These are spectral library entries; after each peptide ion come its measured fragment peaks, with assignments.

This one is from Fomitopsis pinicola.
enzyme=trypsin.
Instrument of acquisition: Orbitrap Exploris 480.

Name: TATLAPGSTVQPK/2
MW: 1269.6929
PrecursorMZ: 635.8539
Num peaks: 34
129.102 28 y1-H2O
133.043 25
145.097 15 a2
147.113 22 y1
156.679 9
159.092 15
173.092 30 b2
187.144 19 int TL-CO
215.140 26 int TL
226.118 11 int QP
226.540 84
226.572 25
244.165 12 y2
256.130 30 b3-H2O
258.090 14
268.165 10
274.140 24 b3
290.117 11
307.141 54
355.199 18 y3-NH3
369.214 19 b4-H2O
407.227 20 y8(2+)
420.221 17
422.167 20
440.252 19 b5-H2O
493.460 10
570.290 15 int PGSTVQ
753.325 11
813.450 100 y8
854.370 10
884.479 34 y9
885.505 18
954.415 11
1014.409 17
Posterior probability: 99%

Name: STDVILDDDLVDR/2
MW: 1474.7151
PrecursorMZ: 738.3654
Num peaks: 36
120.081 16
120.123 9
129.102 23
145.640 8
147.113 14
155.083 8
171.077 11 b2-H2O
174.699 9
175.119 23 y1
187.109 11
189.086 12 b2
218.150 12
226.533 65
226.565 100
286.104 35 b3-H2O
304.114 70 b3
375.190 27 a4
403.181 27 b4
403.239 12
426.656 9
502.297 10 y4
516.320 13
551.263 12
598.667 8
617.327 19 y5
633.600 12
663.382 19
664.341 10
732.360 12 y6
779.366 31
847.372 46 y7
878.441 31
960.462 86 y8
991.520 11
1073.547 72 y9
1091.557 15
Posterior probability: 99%

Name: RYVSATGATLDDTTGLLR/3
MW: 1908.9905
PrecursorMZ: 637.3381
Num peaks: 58
120.081 15
129.102 8
130.050 4
136.076 5 immonium Y
143.118 5
159.077 5 int SA
169.134 6
175.118 21 y1
185.058 5
187.144 11 int TL-CO
194.418 4
197.129 5 int TL-H2O
201.124 4
212.103 7
215.140 12 int TL
226.545 75
227.104 7
227.177 5 int LL
230.116 4
256.167 5
271.176 7 y2-NH3
278.113 30
288.204 11 y2
330.676 12 b6-H2O(2+)
359.189 10 b7-H2O(2+)
391.199 13
419.238 6 b3
431.233 6
454.235 10 b9(2+)
458.307 16 y4
487.774 16
559.360 13 y5
577.311 11 b5
660.420 20
661.408 7
678.357 10 b6
735.378 29 b7
737.375 7 y15-H2O(2+)
757.411 6 y7-H2O
773.406 5
775.436 26 y7
778.420 18 a8
779.439 6
806.411 30 b8
863.439 11
872.441 10 y8-H2O
879.475 13
888.448 9
889.446 27 b9-H2O
890.457 100 y8
907.456 27 b9
967.476 6
992.544 5
1003.550 18 y9
1017.470 8
1046.542 5
1104.588 8 y10
1105.613 9
Posterior probability: 99%

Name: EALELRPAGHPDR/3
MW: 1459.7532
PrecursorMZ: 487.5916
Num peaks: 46
120.081 33
129.102 35
130.087 17
143.118 52
147.113 29
155.082 32
158.964 13
171.113 43
173.092 41 a2
175.119 86 y1
183.078 14 b2-H2O
185.091 14
194.102 11 y3(2+)
199.181 13
201.087 25 b2
202.696 9
226.544 100
227.176 12
228.181 15
242.119 9
242.150 17
243.134 10 int LE
260.197 11
261.200 19
262.141 23
288.202 15
290.144 10 y2
296.161 11 b3-H2O
327.203 12
364.109 13
375.885 11
387.199 54 y3
393.889 21
419.975 10
481.583 11 prec-H2O(3+)
509.785 48 y9(2+)
574.304 78 y10(2+)
630.846 71 y11(2+)
634.314 28 y6-H2O
666.360 25 y12(2+)
666.875 12
733.390 11
749.372 27 y7
804.423 31
919.507 27 b9-H2O
1086.577 15
Posterior probability: 99%